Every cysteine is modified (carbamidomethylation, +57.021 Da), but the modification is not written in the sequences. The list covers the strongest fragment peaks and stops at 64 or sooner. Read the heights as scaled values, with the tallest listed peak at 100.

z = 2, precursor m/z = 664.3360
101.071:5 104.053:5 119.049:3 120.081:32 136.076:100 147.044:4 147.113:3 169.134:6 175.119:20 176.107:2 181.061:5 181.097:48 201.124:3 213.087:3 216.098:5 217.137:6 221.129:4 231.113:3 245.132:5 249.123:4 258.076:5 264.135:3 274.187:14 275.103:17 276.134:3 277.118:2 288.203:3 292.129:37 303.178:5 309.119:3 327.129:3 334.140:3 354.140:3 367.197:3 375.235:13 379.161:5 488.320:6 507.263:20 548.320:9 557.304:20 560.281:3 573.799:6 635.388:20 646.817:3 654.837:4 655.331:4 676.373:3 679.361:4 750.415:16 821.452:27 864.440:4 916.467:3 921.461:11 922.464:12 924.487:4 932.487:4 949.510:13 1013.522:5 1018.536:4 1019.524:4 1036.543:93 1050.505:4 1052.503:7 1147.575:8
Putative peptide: YQSQADFISIR 0.99
PTMs: none
Calculated monoisotopic mass: 1326.6568 Da
Precursor mass error: +0.5 ppm
Explained intensity: 64%
Ions assigned: y1 at 175.119 | y2 at 288.203 | y3 at 375.235 | y4 at 488.320 | y5 at 635.388 | y6 at 750.415 | y7 at 821.452 | y8 at 949.510 | y9 at 1036.543 | b2 at 292.129 | b3 at 379.161 | y6-NH3 2+ at 367.197 | y8-NH3 at 932.487 | y9-H2O at 1018.536 | y9-NH3 at 1019.524 | y10-NH3 at 1147.575 | y10-H2O 2+ at 573.799 | b2-NH3 at 275.103 | a2 at 264.135 | parent-H2O 2+ at 655.331 | internal-IS at 201.124 | internal-QS at 216.098 | internal-ADF at 334.140 | immonium Q at 101.071 | immonium F at 120.081 | immonium Y at 136.076
Looks chimeric with: AGFEGGQMPLYR [z=2] - b3 at 276.134 | y4 at 548.320 | y5 at 679.361 | y7 at 864.440 | y8 at 921.461 | y9 at 1050.505

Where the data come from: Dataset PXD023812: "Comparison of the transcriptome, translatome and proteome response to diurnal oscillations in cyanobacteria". The sample was taken from Synechocystis sp. PCC 6803 substr. GT-I. The sample: strain: PCC 6803 substrain GT-I; material: cells; medium: BG-11; setting: turbidostat photobioreactor, artificial day-night light regime, 7% CO2. Proteins were digested with trypsin. Instrument and fragmentation method: Q Exactive HF, HCD.